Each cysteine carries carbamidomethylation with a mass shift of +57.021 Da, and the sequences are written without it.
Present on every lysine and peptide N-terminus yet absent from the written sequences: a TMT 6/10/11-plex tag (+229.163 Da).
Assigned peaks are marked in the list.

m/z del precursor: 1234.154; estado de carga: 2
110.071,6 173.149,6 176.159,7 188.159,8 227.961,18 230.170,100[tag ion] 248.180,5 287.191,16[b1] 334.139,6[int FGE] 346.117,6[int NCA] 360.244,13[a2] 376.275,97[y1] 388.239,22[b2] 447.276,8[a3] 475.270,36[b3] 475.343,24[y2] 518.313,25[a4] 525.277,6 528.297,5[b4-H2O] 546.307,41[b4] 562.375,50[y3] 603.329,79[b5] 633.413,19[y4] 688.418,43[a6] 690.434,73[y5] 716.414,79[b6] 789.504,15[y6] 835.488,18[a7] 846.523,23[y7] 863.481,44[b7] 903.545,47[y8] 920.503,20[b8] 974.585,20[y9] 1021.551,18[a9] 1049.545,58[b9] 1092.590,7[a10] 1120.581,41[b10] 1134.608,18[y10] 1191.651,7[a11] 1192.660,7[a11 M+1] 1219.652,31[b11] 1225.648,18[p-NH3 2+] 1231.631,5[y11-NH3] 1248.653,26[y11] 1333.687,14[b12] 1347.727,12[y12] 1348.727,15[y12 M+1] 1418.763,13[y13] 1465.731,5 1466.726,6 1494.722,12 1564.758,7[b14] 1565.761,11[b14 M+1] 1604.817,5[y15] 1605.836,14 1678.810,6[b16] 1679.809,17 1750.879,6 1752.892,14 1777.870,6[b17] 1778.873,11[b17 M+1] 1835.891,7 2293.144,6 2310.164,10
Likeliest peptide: GTSAGLFGEAVNCAGGVGASVK (prob. 0.99)
Formula: C100[13C]8H177N27[15N]2O34S
Theoretical neutral mass: 2466.2943 Da
Share of listed intensity explained: 89%
Backbone bonds with an ion: 21 of 21
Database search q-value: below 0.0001
Protein: AT02348p (UQCR-C2, Q9VV75)
Precursor neutral mass: 2466.293 Da
Residues whose order the peaks leave open: none

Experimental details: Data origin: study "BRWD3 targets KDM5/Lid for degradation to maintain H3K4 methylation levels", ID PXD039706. Species sampled: Drosophila melanogaster. Sample conditions: material: embryos; time: 18-24 h after egg laying; extract: anti-HA immunoprecipitation; mixed conditions: BRWD3-HA IP and Oregon-R control IP, 3 replicates each. The enzyme used for digestion was trypsin. MS instrument: Orbitrap Fusion | fragmentation: HCD.